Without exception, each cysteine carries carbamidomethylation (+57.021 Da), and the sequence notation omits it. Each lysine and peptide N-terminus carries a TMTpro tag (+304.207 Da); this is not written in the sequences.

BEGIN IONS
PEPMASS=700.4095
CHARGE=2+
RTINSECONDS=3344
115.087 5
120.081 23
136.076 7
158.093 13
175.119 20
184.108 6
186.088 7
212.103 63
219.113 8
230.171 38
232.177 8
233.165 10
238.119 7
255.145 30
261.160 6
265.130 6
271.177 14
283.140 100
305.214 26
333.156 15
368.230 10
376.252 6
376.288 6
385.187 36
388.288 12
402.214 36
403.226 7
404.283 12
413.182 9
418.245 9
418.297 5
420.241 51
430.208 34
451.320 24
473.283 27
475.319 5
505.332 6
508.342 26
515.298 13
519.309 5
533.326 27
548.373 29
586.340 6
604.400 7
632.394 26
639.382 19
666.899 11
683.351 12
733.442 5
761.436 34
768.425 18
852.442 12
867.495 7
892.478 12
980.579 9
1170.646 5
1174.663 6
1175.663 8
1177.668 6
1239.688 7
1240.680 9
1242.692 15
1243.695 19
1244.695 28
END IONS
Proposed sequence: DLVEMGK, firm
Modifications: only the fixed ones
Calculated monoisotopic mass: 1398.8038 Da
Cleavages seen: 6 of 6
Fragment ions: cleaved tag 305.214; b(1) 420.241; y(1) 451.320; a(2) 505.332; y(2) 508.342; b(2) 533.326; a(3) 604.400; b(3) 632.394; y(3) 639.382; a(4) 733.442; b(4) 761.436; y(4) 768.425; y(5) 867.495; b(5) 892.478; y(6) 980.579

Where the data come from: organism=Arabidopsis thaliana. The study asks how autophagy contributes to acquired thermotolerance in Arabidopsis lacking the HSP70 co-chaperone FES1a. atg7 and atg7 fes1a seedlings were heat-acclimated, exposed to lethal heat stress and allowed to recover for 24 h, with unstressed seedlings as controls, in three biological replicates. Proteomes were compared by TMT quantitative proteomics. Experimental condition: material: seedlings; medium: MS solid medium. Proteins were digested with trypsin. Data were collected with HCD fragmentation on Q Exactive HF.